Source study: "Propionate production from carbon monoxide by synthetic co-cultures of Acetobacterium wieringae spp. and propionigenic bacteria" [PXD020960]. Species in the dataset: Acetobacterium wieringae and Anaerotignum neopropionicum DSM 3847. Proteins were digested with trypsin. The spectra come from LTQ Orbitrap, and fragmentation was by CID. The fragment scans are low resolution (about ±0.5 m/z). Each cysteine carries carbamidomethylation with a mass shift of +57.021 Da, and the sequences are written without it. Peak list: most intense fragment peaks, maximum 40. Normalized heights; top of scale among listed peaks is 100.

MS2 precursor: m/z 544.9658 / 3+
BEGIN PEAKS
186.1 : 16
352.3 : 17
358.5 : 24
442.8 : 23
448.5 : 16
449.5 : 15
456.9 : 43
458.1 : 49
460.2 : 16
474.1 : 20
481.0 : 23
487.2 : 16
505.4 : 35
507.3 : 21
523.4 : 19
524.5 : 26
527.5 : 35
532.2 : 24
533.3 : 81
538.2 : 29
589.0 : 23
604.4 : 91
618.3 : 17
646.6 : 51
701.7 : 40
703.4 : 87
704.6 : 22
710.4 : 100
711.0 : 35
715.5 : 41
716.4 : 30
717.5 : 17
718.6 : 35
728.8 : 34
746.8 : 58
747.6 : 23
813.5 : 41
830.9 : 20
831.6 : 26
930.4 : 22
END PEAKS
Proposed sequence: NVKDTN(deam)GTVVVETKK, 95%
Modifications: deamidation on N6 | Mass error: +1.6 ppm | Share of listed intensity explained: 41% | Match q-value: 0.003 | Protein: Clostridial hydrophobic W (FXB42_07820, A0A5D0WNU2) | Residues the ladder does not order: N1-V2, G7-T8, E12-K15
Peak annotations: [(186.1, "a2+"), (352.3, "y6++"), (474.1, "y13+++"), (481.0, "y9++"), (505.4, "y4+"), (538.2, "y10++"), (589.0, "y11++"), (604.4, "y5+"), (646.6, "y12++"), (703.4, "y6+"), (704.6, "y6+ isotope"), (710.4, "y13++"), (831.6, "b8+"), (930.4, "b9+")]